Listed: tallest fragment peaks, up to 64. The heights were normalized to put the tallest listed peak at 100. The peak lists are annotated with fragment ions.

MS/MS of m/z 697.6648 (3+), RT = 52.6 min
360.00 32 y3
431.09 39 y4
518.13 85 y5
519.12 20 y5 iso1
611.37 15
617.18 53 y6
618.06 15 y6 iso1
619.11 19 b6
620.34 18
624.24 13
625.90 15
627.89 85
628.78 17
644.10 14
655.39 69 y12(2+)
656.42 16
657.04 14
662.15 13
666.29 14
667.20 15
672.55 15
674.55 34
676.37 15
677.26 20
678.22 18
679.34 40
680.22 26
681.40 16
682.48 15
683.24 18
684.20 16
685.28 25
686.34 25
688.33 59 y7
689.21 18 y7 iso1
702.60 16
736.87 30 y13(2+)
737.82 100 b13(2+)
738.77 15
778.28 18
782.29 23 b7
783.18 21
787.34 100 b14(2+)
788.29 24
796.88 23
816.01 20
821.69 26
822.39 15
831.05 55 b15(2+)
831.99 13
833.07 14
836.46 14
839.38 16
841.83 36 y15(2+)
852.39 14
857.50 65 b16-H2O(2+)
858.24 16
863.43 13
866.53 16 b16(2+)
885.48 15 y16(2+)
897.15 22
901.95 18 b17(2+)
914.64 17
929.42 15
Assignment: AYSSPLYSDQQYAVSAANR (99%)
Modified residues: none | Calculated monoisotopic mass: 2089.9705 Da | Precursor error: +1.0 ppm | Explained intensity: 50%

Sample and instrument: Digestion of the proteins employed trypsin. Fragmented by CID. Fragment tolerance: 0.5 m/z.